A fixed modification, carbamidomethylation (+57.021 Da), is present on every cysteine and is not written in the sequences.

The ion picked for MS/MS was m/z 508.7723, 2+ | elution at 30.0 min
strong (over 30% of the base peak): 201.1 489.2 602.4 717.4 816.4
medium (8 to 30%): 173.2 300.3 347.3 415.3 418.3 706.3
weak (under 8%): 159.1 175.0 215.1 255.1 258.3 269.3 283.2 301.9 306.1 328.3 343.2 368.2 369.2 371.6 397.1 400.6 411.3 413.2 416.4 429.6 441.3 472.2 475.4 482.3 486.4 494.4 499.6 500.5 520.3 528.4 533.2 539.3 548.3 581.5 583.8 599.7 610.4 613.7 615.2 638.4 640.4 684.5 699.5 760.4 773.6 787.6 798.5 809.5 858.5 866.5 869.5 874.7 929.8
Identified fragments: 175.0 y1 +R, 347.3 y3 +GD, 418.3 y4 +A, 489.2 y5 +A, 602.4 y6 +I, 717.4 y7 +D, 816.4 y8 +V, 201.1 b2 +SL, 300.3 b3 +V, 415.3 b4 +D, 528.4 b5 +I, 798.5 y8-18, 581.5 b6-18, 173.2 a2, 416.4 b4 13C
Suggested sequence: SLVDIAAGDR
Reliability: 0.99
Mods: none | Chemical formula: C42H73N13O16 | Calculated mass: 1015.5298 Da | Error: +0.2 ppm | Intensity explained: 75% | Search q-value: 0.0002 | Precursor neutral mass: 1015.530 Da

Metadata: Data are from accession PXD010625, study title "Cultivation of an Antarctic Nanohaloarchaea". The study cultivates the Antarctic nanohaloarchaeon Candidatus Nanohaloarchaeum antarcticus and shows it depends on the haloarchaeal host Halorubrum lacusprofundi. Proteomics of an enrichment co-culture rich in the nanohaloarchaeon assessed its metabolic pathways and the very large SPEARE protein. Protein from one culture was separated by gel electrophoresis into molecular-weight slices, and each slice was analysed. Sample details: run type: fraction series; organism: Candidatus Nanohaloarchaeum antarcticus with Halorubrum lacusprofundi (enrichment co-culture); material: cells (whole cell protein extract); extract: SDS-PAGE gel slice, in-gel trypsin digest; fraction: gel slice 52-95 kDa. Digested with trypsin. Acquisition was done on Orbitrap Fusion Lumos. The fragment scans are low resolution (about ±0.5 m/z).